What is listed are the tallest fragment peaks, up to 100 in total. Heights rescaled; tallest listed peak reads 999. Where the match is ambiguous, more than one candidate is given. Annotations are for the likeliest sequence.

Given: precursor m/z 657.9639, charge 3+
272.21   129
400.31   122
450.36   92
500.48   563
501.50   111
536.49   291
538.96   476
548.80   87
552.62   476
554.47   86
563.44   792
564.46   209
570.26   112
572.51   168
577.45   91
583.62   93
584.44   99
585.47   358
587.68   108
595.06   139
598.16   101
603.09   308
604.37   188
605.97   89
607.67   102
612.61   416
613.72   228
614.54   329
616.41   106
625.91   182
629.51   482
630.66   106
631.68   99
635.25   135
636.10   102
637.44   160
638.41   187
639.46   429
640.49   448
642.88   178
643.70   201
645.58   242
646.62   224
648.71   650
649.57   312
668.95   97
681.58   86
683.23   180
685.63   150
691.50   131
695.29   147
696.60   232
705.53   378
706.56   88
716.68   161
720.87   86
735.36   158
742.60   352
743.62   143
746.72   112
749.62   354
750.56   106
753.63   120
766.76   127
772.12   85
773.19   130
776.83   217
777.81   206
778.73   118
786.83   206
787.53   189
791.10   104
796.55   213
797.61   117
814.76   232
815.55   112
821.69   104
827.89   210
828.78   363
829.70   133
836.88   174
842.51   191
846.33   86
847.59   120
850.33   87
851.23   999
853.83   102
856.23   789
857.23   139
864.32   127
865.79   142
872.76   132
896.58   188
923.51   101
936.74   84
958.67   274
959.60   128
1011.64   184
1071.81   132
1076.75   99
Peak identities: 272.21 [y2], 400.31 [y3], 563.44 [y4], 749.62 [y5], 896.58 [y6], 1011.64 [y7], 587.68 [y8²⁺], 616.41 [y9²⁺], 538.96 [b10²⁺], 612.61 [b11²⁺], 705.53 [b12²⁺], 786.83 [b13²⁺], 851.23 [b14²⁺], 564.46 [y4 iso1], 750.56 [y5 iso1]
Candidate sequences:
* QGHSPSFGYDFWYQPR | near certain, 99%
Modifications: none
Formula: C93H118N24O25
Error: -0.1 ppm
Share of listed intensity explained: 23%

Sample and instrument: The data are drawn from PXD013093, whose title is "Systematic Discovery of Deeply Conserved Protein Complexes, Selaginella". The sample under study is from Selaginella moellendorffii. The sample: run type: fraction series; material: green tissue; extract: native protein extract, size exclusion chromatography; fraction: SEC fraction 30. Enzymatic digestion was performed using trypsin. Measured on Orbitrap Fusion Lumos. Expect fragment mass errors of up to 0.5 m/z.